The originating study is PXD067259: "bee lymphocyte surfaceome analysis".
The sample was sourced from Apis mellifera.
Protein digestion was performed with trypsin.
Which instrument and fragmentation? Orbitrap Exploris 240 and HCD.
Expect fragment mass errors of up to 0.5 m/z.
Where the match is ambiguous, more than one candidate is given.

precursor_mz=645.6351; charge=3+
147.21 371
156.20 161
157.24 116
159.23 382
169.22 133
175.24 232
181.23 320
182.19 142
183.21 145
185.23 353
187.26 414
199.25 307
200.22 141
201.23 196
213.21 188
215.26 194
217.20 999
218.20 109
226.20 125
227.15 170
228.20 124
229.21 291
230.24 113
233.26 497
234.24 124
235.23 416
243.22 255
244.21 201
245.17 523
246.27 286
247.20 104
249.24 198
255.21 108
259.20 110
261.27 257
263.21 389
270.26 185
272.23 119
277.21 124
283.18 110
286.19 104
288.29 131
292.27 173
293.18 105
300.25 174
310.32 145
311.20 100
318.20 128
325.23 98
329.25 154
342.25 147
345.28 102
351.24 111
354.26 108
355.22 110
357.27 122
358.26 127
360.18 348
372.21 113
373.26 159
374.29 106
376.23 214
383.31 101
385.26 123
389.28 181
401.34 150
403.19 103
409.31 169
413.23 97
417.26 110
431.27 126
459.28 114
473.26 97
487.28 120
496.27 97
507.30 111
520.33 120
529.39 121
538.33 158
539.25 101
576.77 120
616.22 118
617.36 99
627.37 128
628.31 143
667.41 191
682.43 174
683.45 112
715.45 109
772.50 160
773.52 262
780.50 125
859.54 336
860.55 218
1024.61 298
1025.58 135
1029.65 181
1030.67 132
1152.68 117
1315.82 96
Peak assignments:
a2 217.20
b2 245.17
y1 147.21
b3 360.18
y8 1024.61
y2-NH3 229.21
y2 246.27
y5 667.41
b2-H2O 227.15
y3 409.31
y4 538.33
y8 iso1 1025.58
y6 780.50
y9++ 576.77
y9 1152.68
b4 507.30
y10 1315.82
Possible peptides:
  DEDFLYKDELEEYVK, probability 99%
Elemental formula: C88H127N17O32
Calculated monoisotopic mass: 1933.8833 Da
Mass error: +0.1 ppm
Matched intensity: 25%
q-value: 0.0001
From protein: NADPH--cytochrome P450 reductase (LOC724870, A0A7M7H363)
Residues: 587-601
Species: Apis mellifera
Stretches of unproven order: D1-E2, D8-E9